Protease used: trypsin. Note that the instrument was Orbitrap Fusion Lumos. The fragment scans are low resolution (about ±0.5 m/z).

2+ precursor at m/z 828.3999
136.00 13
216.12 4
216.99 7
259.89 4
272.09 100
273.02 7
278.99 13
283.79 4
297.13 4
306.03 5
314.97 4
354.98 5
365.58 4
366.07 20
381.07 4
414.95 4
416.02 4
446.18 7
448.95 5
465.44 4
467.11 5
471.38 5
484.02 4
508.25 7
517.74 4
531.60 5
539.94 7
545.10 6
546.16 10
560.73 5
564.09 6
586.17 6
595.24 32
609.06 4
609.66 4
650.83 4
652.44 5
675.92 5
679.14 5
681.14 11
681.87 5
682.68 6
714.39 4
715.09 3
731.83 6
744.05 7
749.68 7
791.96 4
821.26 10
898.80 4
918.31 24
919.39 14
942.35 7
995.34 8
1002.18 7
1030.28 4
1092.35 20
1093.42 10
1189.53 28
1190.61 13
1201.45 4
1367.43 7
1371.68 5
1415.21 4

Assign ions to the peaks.
272.09 is y2 +PR, 714.39 is y6, 995.34 is y9 +PAL, 1092.35 is y10 +P, 1189.53 is y11 +P, 595.24 is y11^2+, 366.07 is b3 +SYD, 467.11 is b4 +T, 564.09 is b5 +P, 942.35 is b9, 546.16 is b5-18, 136.00 is immonium Y, 1093.42 is y10 13C, 1190.61 is y11 13C

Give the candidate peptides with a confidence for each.
- SYDTPPPALEPTDPR, probability 99%